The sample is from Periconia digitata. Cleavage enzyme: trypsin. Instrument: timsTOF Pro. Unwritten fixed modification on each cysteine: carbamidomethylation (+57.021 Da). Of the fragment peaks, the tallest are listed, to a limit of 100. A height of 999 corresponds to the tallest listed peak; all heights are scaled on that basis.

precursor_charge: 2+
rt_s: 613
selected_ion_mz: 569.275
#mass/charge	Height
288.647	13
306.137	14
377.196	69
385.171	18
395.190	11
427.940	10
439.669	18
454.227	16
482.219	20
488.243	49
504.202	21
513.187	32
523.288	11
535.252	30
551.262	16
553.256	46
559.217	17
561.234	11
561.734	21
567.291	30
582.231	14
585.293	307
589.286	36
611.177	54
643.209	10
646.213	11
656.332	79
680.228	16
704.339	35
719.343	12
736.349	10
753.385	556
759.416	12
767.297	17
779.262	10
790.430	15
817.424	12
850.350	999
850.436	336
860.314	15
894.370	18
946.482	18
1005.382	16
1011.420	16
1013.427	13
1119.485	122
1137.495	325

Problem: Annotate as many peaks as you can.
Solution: y4 = 488.24, y5 = 585.29, y6 = 656.33, y7 = 753.39, y7 2+ = 377.20, y8 = 850.44, b4 = 385.17, b5 = 482.22, b6 = 553.26, y5-H2O = 567.29, b6-H2O = 535.25, a5 = 454.23, internal EPPA = 395.19

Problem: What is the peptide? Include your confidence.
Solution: TGEPPAPPESR (0.99)

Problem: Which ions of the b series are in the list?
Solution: b4, b5 and b6.

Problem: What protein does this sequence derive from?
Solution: Uncharacterized protein (PDIGIT_LOCUS6694, A0A9W4UCF4), residues 815 to 825.